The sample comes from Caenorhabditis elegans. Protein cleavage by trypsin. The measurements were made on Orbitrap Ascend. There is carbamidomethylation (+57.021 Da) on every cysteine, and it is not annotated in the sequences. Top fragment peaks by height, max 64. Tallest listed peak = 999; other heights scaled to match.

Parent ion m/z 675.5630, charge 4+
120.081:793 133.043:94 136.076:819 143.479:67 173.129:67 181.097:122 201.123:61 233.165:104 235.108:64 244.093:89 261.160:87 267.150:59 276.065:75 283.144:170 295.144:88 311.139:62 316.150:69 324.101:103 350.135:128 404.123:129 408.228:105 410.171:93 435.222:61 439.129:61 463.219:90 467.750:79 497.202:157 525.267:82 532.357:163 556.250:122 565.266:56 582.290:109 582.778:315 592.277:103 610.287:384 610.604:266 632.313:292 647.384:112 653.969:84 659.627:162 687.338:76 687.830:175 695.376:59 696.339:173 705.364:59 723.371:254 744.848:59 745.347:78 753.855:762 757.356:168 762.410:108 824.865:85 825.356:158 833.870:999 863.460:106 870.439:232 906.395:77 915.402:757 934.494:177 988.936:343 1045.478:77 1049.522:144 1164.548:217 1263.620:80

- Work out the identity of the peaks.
  833.870 is y14^2+, 136.076 is Imm-Y, 120.081 is Imm-F, 753.855 is y13^2+, 915.402 is y15^2+, 610.287 is b5, 988.936 is y16^2+, 582.778 is y10^2+, 632.313 is y11^2+, 610.604 is y15^3+, 723.371 is b6, 870.439 is b7, 1164.548 is y10, 934.494 is y8, 687.830 is y12-NH3^2+, 696.339 is y12^2+, 283.144 is int FY-CO, 532.357 is y4, 659.627 is y16^3+, 825.356 is y14-NH3^2+, 497.202 is int SDFF, 1049.522 is y9, 404.123 is int CDQ, 350.135 is int SDF, 556.250 is y14^3+, 647.384 is y5, 582.290 is a5, 762.410 is y6, 863.460 is y7, 408.228 is int FFL, 233.165 is int FL-CO, 592.277 is b5-H2O, 324.101 is int YC, 133.043 is Imm-C(cam), 410.171 is int DFF, 463.219 is b4, 244.093 is int DQ, 295.144 is int FF, 261.160 is int FL, 824.865 is y14-H2O^2+, 525.267 is y9^2+, 1263.620 is y11, 467.750 is y8^2+, 745.347 is y13-NH3^2+, 1045.478 is y17^2+, 906.395 is y15-H2O^2+, 687.338 is y12-H2O^2+, 276.065 is int CD, 316.150 is b3, 173.129 is a2, 311.139 is int FY, 435.222 is a4, 201.123 is b2, 439.129 is int YCD, 267.150 is int FF-CO, 705.364 is b6-H2O, 744.848 is y13-H2O^2+, 695.376 is a6

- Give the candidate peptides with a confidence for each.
  ISDFFLFYCDQVDDATDDTRKK, probability 0.99

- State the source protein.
  Condensin complex subunit 1 (dpy-28, Q9U2M1), residues 984 to 1005.

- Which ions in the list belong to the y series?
  y4, y5, y6, y7, y8, y9, y10, y11, y12, y13, y14, y15, y16 and y17.

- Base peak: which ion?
  m/z 833.870 is y14^2+: the last 14 residues (CDQVDDATDDTRKK), charge 2+.